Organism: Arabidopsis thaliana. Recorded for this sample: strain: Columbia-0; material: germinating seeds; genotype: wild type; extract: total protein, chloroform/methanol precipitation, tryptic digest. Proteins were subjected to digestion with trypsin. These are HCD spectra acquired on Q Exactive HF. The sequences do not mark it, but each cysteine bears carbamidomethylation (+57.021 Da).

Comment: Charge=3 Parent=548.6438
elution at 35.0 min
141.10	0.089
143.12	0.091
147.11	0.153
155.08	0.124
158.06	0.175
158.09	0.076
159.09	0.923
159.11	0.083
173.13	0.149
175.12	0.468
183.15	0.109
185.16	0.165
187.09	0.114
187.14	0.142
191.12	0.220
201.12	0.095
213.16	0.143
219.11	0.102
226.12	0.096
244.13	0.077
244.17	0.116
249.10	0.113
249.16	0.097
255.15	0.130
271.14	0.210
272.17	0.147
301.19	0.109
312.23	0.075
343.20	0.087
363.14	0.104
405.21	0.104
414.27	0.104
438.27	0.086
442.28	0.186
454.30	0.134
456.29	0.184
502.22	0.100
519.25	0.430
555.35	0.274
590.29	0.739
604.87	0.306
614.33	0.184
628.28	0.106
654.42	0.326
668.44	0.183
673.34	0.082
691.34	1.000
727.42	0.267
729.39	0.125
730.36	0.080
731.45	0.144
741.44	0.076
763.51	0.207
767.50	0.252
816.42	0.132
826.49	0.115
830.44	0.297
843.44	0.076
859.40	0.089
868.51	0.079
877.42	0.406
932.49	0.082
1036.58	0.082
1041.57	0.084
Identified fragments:
158.09 → y1-NH3
159.09 → Imm-W
175.12 → y1
185.16 → internal LV-CO
213.16 → internal LV
244.13 → internal DK
312.23 → internal LVV
343.20 → b3
405.21 → y3
438.27 → b4-H2O
456.29 → b4
502.22 → y4-NH3
519.25 → y4
555.35 → b5
590.29 → y5
654.42 → b6
691.34 → y6
767.50 → b7
859.40 → y7-H2O
877.42 → y7
Proposed peptide: VDKLVVLWTANTER
Confidence: very strong
Also possible: none
Modified residues: none | Theoretical neutral mass: 1642.9043 Da | Precursor mass error: +3.2 ppm | Matched intensity: 50% | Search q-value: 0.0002 | Precursor neutral mass: 1642.910 Da